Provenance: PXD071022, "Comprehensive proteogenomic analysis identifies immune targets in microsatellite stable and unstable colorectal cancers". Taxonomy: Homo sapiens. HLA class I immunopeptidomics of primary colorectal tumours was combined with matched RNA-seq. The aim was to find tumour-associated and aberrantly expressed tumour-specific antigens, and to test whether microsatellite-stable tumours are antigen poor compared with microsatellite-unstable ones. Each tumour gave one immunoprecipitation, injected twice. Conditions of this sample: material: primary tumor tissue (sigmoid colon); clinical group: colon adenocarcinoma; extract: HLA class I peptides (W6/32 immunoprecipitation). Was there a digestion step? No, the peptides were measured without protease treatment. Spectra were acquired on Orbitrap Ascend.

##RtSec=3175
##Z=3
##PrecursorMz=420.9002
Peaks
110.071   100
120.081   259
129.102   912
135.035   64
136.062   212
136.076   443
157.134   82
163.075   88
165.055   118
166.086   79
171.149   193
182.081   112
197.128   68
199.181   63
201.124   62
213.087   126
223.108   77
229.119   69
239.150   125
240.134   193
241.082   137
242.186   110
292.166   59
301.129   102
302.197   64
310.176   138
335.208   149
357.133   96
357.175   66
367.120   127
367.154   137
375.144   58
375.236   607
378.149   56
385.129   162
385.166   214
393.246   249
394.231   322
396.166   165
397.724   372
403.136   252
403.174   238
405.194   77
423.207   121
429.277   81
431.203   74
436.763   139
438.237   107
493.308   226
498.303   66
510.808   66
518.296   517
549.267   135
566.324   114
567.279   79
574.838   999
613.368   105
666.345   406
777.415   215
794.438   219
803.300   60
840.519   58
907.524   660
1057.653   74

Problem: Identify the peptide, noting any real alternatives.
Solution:
* [Gln->pyro-Glu]-QELIKEVQKY [highly likely, 95%]

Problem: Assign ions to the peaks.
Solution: 907.524 y7+; 136.076 immonium Y; 666.345 y5+; 397.724 y6++; 794.438 y6+; 777.415 y6-NH3+; 310.176 y2+; 241.082 b2+; 213.087 a2+; 566.324 y9-H2O++; 182.081 y1+; 438.237 y3+; 357.175 internal EVQ; 510.808 y8++; 292.166 y2-H2O+

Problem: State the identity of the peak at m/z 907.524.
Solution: At m/z 907.524: y7+, corresponding to the last 7 residues (IKEVQKY), charge 1+.

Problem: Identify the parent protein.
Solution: F-BAR domain only protein 2 (FCHO2, Q0JRZ9), residues 95 to 104.